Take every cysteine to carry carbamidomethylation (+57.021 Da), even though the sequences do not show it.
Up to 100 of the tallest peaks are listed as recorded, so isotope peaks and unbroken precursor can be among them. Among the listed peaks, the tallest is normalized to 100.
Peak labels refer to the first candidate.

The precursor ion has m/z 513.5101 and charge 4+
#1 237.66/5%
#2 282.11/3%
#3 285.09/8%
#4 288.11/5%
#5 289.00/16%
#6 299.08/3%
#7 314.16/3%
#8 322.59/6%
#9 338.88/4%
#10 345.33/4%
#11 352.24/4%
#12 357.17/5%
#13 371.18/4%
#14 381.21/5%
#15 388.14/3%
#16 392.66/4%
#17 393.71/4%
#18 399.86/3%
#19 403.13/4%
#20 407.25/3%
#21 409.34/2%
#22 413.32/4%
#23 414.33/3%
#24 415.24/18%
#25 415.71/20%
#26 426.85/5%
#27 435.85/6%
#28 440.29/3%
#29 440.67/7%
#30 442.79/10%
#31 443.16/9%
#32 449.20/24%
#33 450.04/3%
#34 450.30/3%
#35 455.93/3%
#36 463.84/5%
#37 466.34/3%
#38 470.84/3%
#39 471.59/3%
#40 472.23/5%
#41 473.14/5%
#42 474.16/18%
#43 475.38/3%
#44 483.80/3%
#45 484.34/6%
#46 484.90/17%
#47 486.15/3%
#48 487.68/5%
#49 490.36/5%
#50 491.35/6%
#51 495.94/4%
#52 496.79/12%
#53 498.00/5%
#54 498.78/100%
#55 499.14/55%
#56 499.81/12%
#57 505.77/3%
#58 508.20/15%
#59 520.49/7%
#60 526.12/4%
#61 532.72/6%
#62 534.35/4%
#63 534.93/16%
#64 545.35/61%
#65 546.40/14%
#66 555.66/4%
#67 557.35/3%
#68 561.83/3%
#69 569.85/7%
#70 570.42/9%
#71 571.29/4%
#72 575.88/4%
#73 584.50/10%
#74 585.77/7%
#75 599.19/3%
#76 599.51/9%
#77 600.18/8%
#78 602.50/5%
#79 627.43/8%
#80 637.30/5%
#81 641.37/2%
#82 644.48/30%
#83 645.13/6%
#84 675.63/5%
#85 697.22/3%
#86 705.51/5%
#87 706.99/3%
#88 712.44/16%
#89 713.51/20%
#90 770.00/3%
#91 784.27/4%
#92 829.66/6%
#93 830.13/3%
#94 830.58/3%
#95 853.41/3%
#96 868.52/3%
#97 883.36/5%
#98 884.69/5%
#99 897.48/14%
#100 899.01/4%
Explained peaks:
| m/z | ion |
|---|---|
| 534.93 | y9++ |
| 357.17 | b3 +MKP |
| 442.79 | b7++ |
| 545.35 | b14+++ |
| 584.50 | y10++ or b5 |
Top candidate: MKPQVYHVDAFTSQPFR - 95%
Chemical formula: C94H139N25O25S
Theoretical neutral mass: 2050.0095 Da
Protein: Uncharacterized isomerase YddE (yddE, P58292)
Protein positions: 1-17
Taxon: Escherichia coli
Residues the ladder does not order: M1-P3, Q4-H7, D9-Q14, P15-R17

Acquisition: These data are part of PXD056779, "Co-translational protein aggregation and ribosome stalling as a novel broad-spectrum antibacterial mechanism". The sample was obtained from Escherichia coli. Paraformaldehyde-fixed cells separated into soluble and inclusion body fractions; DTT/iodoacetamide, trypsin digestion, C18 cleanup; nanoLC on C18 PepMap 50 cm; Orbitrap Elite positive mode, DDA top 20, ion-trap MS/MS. Recorded for this sample: material: cells. Peptides were generated by digestion with trypsin. Which instrument? LTQ Orbitrap Elite. Fragment tolerance: 0.5 m/z.